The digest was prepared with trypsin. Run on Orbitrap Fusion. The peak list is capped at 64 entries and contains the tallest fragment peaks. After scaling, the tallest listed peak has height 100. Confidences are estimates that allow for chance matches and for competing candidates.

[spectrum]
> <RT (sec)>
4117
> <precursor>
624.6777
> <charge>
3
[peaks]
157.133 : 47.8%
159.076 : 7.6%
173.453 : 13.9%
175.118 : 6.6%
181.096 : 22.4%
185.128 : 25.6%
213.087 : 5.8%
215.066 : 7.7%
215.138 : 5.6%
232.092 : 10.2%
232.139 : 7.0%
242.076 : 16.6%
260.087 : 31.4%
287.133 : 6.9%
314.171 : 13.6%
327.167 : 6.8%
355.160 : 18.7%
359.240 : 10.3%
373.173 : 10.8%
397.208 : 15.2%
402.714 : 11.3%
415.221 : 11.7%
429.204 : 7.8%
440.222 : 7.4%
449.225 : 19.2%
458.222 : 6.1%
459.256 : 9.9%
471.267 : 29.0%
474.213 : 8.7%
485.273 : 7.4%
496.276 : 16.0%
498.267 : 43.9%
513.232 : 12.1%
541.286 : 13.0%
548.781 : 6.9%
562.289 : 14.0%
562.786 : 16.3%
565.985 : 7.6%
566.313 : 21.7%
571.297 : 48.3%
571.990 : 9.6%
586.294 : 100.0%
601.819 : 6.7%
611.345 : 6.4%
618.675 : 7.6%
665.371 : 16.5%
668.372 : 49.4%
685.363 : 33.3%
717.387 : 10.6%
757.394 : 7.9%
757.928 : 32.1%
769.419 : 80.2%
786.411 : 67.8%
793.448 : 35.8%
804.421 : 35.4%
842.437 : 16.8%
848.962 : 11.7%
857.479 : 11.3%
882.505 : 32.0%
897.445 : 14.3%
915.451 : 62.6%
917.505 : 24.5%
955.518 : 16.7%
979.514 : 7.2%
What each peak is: b2 = 159.076 | y1 = 175.118 | b3 = 287.133 | y3 = 359.240 | y7^2 = 402.714 | y8^2 = 459.256 | y16^3 = 571.990 | p-H2O^3 = 618.675 | y12^2 = 665.371 | y6 = 717.387 | b15^2 = 757.394 | y14^2 = 757.928 | y7-H2O = 786.411 | y15^2 = 793.448 | y7 = 804.421 | b9 = 842.437 | y16-NH3^2 = 848.962 | y16^2 = 857.479 | y8 = 917.505 | b10 = 955.518
Best match: SAQAGKGELLLSDKDLAR (prob. 0.99)
Elemental formula: C79H138N24O28
Calculated mass: 1871.0112 Da
Mass error: +0.0 ppm
Cleavages seen: 10 of 17
Order taken from the database: S1-A2, G5-K6, G7-L9, D13-D15, L16-A17